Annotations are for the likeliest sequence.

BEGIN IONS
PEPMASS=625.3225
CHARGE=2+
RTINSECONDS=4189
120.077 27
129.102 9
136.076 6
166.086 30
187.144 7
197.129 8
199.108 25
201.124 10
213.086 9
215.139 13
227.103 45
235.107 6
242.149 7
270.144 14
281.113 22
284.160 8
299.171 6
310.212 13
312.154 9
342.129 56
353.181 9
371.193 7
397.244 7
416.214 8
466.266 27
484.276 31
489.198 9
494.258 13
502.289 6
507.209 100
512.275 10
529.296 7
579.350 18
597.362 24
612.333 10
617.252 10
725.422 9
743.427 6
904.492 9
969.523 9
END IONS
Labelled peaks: y1 at 166.086; a2 at 187.144; b2-H2O at 197.129; internal PE-CO at 199.108; internal IS at 201.124; b2 at 215.139; internal PE at 227.103; internal LQ at 242.149; y2 at 281.113; b3-H2O at 310.212; internal PED at 342.129; b4-H2O at 397.244; internal SSLQ at 416.214; b5-H2O at 484.276; y4-H2O at 489.198; b5 at 502.289; y4 at 507.209; b6-H2O at 597.362; y5-H2O at 617.252; b7-H2O at 725.422; b7 at 743.427; b9 at 969.523
Leading candidate: LTISSLQPEDF
Estimated confidence: very strong, 99%
Modified residues: none
Precursor mass error: +5.3 ppm
Precursor neutral mass: 1248.630 Da
Order taken from the database: L1-T2, I3-S5, L6-Q7, P8-E9

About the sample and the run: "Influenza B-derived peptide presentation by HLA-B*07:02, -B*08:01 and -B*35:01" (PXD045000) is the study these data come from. The analysed material came from Homo sapiens. Conditions of this sample: strain: C1R.B*35:01; material: B-lymphoblastoid cells; genotype: transfected with HLA-B*35:01; treatment: uninfected; extract: HLA class I peptides immunopurified with W6/32 antibody; fraction: pool 7. Digestion enzyme: none used. The measurements were made on Q Exactive.